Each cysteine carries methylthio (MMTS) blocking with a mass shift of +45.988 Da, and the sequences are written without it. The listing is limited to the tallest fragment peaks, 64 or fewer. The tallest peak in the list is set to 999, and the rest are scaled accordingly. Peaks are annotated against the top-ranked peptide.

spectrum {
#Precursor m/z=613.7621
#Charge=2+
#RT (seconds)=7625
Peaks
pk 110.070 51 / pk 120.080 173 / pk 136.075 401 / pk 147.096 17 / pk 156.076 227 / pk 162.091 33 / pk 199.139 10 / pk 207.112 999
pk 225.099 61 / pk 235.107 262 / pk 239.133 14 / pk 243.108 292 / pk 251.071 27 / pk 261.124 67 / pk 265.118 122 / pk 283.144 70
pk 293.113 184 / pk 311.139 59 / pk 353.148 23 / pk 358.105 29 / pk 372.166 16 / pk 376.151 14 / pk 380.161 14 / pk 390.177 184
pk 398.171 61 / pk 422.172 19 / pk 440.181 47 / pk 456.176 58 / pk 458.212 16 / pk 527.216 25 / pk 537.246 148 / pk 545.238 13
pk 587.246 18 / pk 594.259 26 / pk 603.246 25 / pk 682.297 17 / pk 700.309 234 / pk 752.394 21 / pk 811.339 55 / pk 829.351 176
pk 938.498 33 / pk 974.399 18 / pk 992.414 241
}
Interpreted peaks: 156.08 (y1 +H), 243.11 (y2 +S), 390.18 (y3 +F), 537.25 (y4 +F), 700.31 (y5 +Y), 829.35 (y6 +E), 992.41 (y7 +Y), 235.11 (b2 +SF), 398.17 (b3 +Y), 527.22 (b4 +E), 225.10 (y2-18), 372.17 (y3-18), 682.30 (y5-18), 811.34 (y6-18), 974.40 (y7-18), 380.16 (b3-18), 207.11 (a2), 265.12 (YE-28 internal), 283.14 (FY-28 internal), 293.11 (YE internal), 311.14 (FY internal), 422.17 (FYE-18 internal), 440.18 (FYE internal), 456.18 (YEY internal), 545.24 (YFFS internal), 587.25 (EYFF internal), 603.25 (FYEY internal), 110.07 (immonium H), 120.08 (immonium F), 136.08 (immonium Y)
Peptide matches: {"SFYEYFFSH": "99%"}
Precursor error: +1.3 ppm
Share of listed intensity explained: 93%
Observed mass: 1225.510 Da
Specificity: one end was not made by the enzyme
Order taken from the database: S1-F2

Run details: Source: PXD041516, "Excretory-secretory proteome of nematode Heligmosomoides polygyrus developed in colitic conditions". organism=Heligmosomoides polygyrus bakeri. The sample: material: excretory-secretory products; time: L4 stage (6 days post infection). The proteins had been digested by trypsin. The peptides were measured on LTQ Orbitrap Elite.